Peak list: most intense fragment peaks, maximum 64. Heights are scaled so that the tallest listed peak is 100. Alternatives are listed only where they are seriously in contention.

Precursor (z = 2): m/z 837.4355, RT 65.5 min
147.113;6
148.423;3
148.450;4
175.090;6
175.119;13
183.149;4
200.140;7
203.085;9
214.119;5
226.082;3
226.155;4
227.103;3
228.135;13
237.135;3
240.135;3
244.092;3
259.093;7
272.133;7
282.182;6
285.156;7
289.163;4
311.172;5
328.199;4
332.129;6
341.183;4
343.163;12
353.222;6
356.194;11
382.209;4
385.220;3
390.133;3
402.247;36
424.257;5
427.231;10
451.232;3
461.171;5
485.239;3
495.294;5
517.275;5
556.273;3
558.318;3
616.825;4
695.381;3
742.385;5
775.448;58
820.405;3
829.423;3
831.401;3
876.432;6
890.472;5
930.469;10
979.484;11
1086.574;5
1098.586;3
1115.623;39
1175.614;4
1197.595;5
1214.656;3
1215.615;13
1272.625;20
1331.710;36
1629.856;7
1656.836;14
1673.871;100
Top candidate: NLDVPRPTYTN[+0.9840]LNR
Certainty: 99%
Alternatives: -
Mods: deamidation on N11; Monoisotopic mass: 1672.8533 Da; Precursor error: +1.9 ppm; Explained intensity: 47%; Bonds covered: 8 of 13; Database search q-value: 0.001
Marked peaks: 175.12 y1 | 289.16 y2 | 402.25 y3 | 517.28 y4 | 979.48 y8 | 616.83 y10^2 | 1331.71 y11 | 228.14 b2 | 343.16 b3 | 695.38 b6 | 1272.63 b11 | 272.13 y2-17 | 385.22 y3-17 | 1215.62 y10-17 | 200.14 a2 | 1673.87 p

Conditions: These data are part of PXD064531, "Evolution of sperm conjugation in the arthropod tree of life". Experimental condition: organism: Cuerna striata; material: spermatostyles (pooled from several males); extract: SDS-PAGE gel slice, in-gel tryptic digest; fraction: gel slice 3. enzyme=trypsin. MS instrument: Orbitrap Fusion Lumos.